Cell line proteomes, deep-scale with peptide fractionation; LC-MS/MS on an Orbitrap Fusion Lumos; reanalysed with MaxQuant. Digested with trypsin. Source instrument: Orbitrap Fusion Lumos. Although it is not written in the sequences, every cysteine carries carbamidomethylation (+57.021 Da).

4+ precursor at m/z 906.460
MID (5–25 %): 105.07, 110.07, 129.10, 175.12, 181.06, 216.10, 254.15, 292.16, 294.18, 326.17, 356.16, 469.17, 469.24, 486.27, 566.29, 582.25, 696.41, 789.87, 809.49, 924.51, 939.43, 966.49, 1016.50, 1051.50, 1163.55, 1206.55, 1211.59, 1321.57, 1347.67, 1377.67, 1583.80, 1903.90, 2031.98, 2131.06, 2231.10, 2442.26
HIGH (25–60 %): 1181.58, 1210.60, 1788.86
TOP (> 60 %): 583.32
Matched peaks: 110.07 [imm. H] | 175.12 [y1] | 216.10 [b2] | 292.16 [y5^2] | 294.18 [internal PPV] | 326.17 [internal DPL] | 356.16 [b4-H2O] | 469.17 [internal HSED] | 469.24 [b5-H2O] | 486.27 [y4] | 566.29 [y5-NH3] | 583.32 [y5] | 696.41 [y6] | 789.87 [y14^2] | 809.49 [y7] | 924.51 [y8] | 1016.50 [y18^2] | 1163.55 [b11-H2O] | 1181.58 [b11] | 1210.60 [y11] | 1347.67 [y12] | 1788.86 [y16] | 1903.90 [y17] | 2031.98 [y18] | 2131.06 [y19] | 2442.26 [y22]
Sequence: SQGTLIIHSEDPLTVKDPICAHGNDDLLPPVDR (confidence 90%)
Modified residues: only the fixed ones
Molecular formula: C156H252N44O53S
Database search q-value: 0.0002
Precursor neutral mass: 3621.811 Da
Residues whose order the peaks leave open: S1-Q2, G3-D11, P12-T14, P18-I19, C20-A21, G23-D25, P30-D32